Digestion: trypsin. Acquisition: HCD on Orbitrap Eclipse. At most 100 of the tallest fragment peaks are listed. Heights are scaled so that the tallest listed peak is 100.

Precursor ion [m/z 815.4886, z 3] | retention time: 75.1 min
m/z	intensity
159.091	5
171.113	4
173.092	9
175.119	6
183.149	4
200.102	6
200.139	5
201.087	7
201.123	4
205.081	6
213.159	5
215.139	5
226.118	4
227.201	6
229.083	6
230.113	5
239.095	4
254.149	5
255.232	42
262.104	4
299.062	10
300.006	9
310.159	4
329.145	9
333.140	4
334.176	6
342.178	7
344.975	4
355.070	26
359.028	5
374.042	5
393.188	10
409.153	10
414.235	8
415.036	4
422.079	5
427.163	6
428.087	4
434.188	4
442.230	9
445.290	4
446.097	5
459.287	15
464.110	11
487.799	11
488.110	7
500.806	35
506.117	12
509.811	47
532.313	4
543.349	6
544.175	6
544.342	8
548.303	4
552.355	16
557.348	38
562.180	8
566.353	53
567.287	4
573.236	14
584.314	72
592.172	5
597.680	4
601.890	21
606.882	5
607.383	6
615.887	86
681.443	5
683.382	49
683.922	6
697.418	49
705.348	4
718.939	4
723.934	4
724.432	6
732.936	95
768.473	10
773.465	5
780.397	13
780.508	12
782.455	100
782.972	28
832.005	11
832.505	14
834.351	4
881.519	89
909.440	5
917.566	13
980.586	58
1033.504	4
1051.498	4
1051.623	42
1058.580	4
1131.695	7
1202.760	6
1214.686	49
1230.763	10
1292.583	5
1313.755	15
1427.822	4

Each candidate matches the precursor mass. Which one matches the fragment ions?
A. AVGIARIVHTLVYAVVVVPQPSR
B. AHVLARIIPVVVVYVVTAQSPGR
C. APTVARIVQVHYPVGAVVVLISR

AVGIARIVHTLVYAVVVVPQPSR, labeled A. Count of matched b and y ions: 22 for A, 1 for B and 1 for C.

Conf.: secure
Peak annotations:
| m/z | ion |
|---|---|
| 171.11 | b2 |
| 175.12 | y1 |
| 200.14 | a3 |
| 213.16 | internal-IV |
| 215.14 | internal-TL |
| 226.12 | internal-PQ |
| 334.18 | internal-VYA |
| 342.18 | y3-NH3 |
| 459.29 | b9++ |
| 500.81 | b10-H2O++ |
| 509.81 | b10++ |
| 557.35 | b11-H2O++ |
| 566.35 | b11++ |
| 567.29 | y5-NH3 |
| 584.31 | y5 |
| 606.88 | b12-H2O++ |
| 607.38 | b12-H2O++ iso1 |
| 615.89 | b12++ |
| 681.44 | b7 |
| 683.38 | y6 |
| 697.42 | b13++ |
| 723.93 | b14-H2O++ |
| 724.43 | b14-H2O++ iso1 |
| 732.94 | b14++ |
| 773.47 | b15-H2O++ |
| 780.51 | b8 |
| 782.46 | y7 |
| 832.01 | b16++ |
| 832.51 | b16++ iso1 |
| 881.52 | y8 |
| 917.57 | b9 |
| 980.59 | y9 |
| 1051.62 | y10 |
| 1131.70 | b11 |
| 1214.69 | y11 |
| 1230.76 | b12 |
| 1313.76 | y12 |